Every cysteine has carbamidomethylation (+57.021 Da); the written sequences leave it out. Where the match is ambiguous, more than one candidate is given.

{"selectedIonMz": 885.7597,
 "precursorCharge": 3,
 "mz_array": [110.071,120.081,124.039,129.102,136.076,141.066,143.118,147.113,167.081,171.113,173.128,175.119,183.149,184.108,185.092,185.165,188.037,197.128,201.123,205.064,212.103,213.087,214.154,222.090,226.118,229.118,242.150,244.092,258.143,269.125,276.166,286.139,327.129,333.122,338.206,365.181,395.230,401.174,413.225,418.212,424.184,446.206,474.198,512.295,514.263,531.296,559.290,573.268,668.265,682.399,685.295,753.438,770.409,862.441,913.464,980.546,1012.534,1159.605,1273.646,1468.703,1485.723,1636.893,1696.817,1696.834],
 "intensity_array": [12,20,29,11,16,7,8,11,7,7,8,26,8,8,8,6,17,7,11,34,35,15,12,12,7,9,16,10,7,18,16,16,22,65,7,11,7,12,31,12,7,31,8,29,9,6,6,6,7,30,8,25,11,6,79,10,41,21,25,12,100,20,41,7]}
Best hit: GM[Oxidation]QLLDGIDPNPDNFVCAGIVHTR
Match probability: 99%
Modified residues: oxidation on M2
Formula: C113H179N33O37S2
Precursor error: -0.3 ppm
Matched intensity: 77%
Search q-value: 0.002
Order taken from the database: G1-M2, D6-D9, P10-N11, P12-D13, G19-I20
What each peak is: 1485.723 = y13, 913.464 = y8, 333.122 = b3, 1012.534 = y9, 1696.817 = y15, 212.103 = int(PN), 205.064 = b2, 413.225 = y3, 446.206 = b4, 682.399 = y6, 512.295 = y4, 175.119 = y1, 1273.646 = y11, 753.438 = y7, 327.129 = int(DPN), 1159.605 = y10, 120.081 = F immonium, 269.125 = b3-CH4SO, 242.150 = int(QL), 276.166 = y2, 286.139 = int(LDG), 213.087 = int(DP), 418.212 = a4, 110.071 = H immonium, 1468.703 = y13-NH3, 214.154 = int(QL-CO), 201.123 = int(LD-CO), 229.118 = int(LD), 184.108 = int(PN-CO), 143.118 = int(GI-CO), 474.198 = int(PDNF), 185.092 = int(DP-CO), 685.295 = int(PNPDNF), 424.184 = int(DPNP), 141.066 = b2-CH4SO, 171.113 = int(GI), 559.290 = b5, 573.268 = int(PDNFV), 531.296 = a5

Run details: The study's record names Spodoptera frugiperda and Trichoplusia ni. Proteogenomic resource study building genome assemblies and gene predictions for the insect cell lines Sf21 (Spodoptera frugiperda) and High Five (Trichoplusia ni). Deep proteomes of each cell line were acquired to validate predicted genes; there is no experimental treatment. Recorded for this sample: strain: Sf21; material: cells; extract: tryptic peptides, high pH reversed-phase prefractionated; method: MaxQuant Andromeda peak list, HCD FTMS. Protein cleavage by trypsin. Note that fragments of known charge are reported as if singly charged.